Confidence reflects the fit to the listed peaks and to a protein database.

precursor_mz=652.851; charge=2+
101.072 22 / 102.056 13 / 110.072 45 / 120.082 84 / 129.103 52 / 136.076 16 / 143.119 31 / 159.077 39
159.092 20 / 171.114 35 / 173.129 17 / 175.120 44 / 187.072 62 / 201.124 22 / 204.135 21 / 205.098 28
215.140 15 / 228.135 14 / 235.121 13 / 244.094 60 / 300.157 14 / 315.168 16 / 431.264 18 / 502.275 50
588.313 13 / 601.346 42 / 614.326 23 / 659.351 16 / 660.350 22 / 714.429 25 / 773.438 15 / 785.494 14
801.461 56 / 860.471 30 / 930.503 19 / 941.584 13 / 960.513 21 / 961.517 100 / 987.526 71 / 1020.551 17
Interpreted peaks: y1 = 175.12; y5 = 502.28; y6 = 601.35; y7 = 714.43; y8 = 801.46; y9 = 930.50; y10 = 987.53; b2 = 205.10; internal-GLG = 228.14; internal-LGE = 300.16; immonium Q = 101.07; immonium E = 102.06; immonium F = 120.08
Best hit: FGLGESLVGQAAR [confident]
PTMs: none
Formula: C57H93N17O18
Backbone bonds with an ion: 8 of 12
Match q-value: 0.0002
From protein: histidine kinase (barA1, A0ABY3YRU7)
Location: 703-715
Protein's organism: Streptomyces rimosus

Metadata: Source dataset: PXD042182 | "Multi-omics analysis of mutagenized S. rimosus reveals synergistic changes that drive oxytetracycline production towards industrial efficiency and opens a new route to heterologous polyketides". Material from Streptomyces rimosus subsp. rimosus was analysed. Sample details: material: cells. Protease: trypsin. Tandem mass spectra were obtained on Q Exactive HF. Charge deconvolution was applied to those fragments whose charge was readable.